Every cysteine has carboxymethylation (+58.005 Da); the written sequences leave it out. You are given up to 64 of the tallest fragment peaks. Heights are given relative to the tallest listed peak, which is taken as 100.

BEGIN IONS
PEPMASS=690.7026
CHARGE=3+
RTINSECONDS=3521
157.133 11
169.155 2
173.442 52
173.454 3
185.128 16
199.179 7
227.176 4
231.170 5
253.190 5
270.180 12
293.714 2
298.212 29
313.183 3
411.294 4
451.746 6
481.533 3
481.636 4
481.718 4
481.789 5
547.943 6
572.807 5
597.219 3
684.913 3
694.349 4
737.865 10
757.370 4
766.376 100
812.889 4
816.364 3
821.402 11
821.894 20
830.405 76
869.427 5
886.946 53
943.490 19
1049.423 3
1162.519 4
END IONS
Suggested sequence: ALLLQGSNEIEIRAEGNSR
How sure: 90%
Elemental formula: C86H148N28O31 | Monoisotopic mass: 2069.0865 Da | Intensity explained: 75% | Backbone bonds with an ion: 8 of 18 | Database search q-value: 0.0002 | Species: Homo sapiens | Measured neutral mass: 2069.086 Da | Order taken from the database: A1-L2, N8-E9, I10-E11, I12-R19
Ion assignments:
m/z 766.376: y14 2+
m/z 830.405: y15 2+
m/z 886.946: y16 2+
m/z 298.212: b3
m/z 821.894: y15-NH3 2+
m/z 943.490: y17 2+
m/z 185.128: b2
m/z 157.133: a2
m/z 821.402: y15-H2O 2+
m/z 737.865: y13 2+
m/z 199.179: int. LL-CO
m/z 451.746: y8 2+
m/z 572.807: y10 2+
m/z 757.370: y14-H2O 2+
m/z 694.349: y12 2+
m/z 411.294: b4
m/z 227.176: int. LL

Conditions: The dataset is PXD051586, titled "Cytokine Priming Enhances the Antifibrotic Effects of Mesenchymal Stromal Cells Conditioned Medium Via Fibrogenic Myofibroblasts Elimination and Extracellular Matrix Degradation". Sample source (organism): Homo sapiens. Proteins were cut into peptides with trypsin. The peptides were measured on Orbitrap Fusion.